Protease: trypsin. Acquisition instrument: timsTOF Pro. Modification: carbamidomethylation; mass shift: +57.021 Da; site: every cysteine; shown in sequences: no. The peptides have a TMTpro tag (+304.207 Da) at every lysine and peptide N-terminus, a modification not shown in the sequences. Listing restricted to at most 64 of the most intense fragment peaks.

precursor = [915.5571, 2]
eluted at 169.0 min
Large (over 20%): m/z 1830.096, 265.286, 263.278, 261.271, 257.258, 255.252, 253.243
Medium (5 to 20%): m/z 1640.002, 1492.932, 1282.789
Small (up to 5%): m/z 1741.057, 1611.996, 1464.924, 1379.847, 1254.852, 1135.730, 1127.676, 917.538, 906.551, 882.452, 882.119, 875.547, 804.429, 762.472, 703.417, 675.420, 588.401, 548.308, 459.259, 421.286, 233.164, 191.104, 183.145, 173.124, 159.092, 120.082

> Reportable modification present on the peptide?
None to report.

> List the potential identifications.
GLLDKFPLFTA
Posterior probability: 99%

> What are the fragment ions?
m/z 120.082: Imm-F
m/z 191.104: y2
m/z 548.308: y5
m/z 588.401: b3
m/z 906.551: precursor-H2O++
m/z 1127.676: y7
m/z 1135.730: b5
m/z 1282.789: b6
m/z 1379.847: b7
m/z 1492.932: b8
m/z 1640.002: b9
m/z 1741.057: b10
m/z 1830.096: precursor